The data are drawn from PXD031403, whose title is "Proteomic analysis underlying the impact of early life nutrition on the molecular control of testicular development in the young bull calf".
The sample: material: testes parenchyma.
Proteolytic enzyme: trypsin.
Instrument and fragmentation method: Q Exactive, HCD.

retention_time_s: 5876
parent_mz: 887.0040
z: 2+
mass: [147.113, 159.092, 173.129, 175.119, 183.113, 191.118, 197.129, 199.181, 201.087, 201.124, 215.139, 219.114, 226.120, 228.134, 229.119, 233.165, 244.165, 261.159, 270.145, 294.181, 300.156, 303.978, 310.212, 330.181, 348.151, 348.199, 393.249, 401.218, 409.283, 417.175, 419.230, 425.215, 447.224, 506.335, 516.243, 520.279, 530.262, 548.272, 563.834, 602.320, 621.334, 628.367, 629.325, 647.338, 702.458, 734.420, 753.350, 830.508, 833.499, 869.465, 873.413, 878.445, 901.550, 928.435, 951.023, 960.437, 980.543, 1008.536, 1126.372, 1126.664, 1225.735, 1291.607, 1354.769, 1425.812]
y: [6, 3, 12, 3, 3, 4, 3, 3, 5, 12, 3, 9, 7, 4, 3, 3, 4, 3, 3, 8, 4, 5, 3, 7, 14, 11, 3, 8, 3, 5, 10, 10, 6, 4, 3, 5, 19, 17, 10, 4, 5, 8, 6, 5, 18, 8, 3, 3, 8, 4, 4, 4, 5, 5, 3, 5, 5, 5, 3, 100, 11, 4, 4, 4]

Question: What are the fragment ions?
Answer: 147.11 = y1, 173.13 = a2, 183.11 = b2-H2O, 191.12 = internal-FA-CO, 197.13 = internal-VP, 201.09 = internal-AE, 201.12 = b2, 219.11 = internal-FA, 226.12 = internal-PQ, 229.12 = internal-EV, 233.17 = internal-IF-CO, 261.16 = internal-IF, 294.18 = y2, 300.16 = internal-AEV, 310.21 = internal-PVL, 330.18 = b3-H2O, 393.25 = y3, 401.22 = b4-H2O, 409.28 = internal-PVLV, 419.23 = b4, 425.22 = internal-PQAQ, 447.22 = internal-FAEV, 506.34 = y4, 520.28 = a5, 530.26 = b5-H2O, 548.27 = b5, 563.83 = y10(2+), 621.33 = internal-PQAQPV, 629.33 = b6-H2O, 647.34 = b6, 702.46 = y6, 830.51 = y7, 901.55 = y8, 1126.66 = y10, 1225.74 = y11, 1354.77 = y12, 1425.81 = y13

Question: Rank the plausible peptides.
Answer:
1. SIFAEVPQAQPVLVFK (confidence 0.99)

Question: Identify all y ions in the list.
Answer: y1, y2, y3, y4, y6, y7, y8, y10, y11, y12 and y13.

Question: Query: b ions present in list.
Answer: b2, b4, b5 and b6.

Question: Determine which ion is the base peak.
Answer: m/z 1126.664 is labelled y10, which refers to the last 10 residues (PQAQPVLVFK), charge 1+.

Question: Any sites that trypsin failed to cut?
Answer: No, none.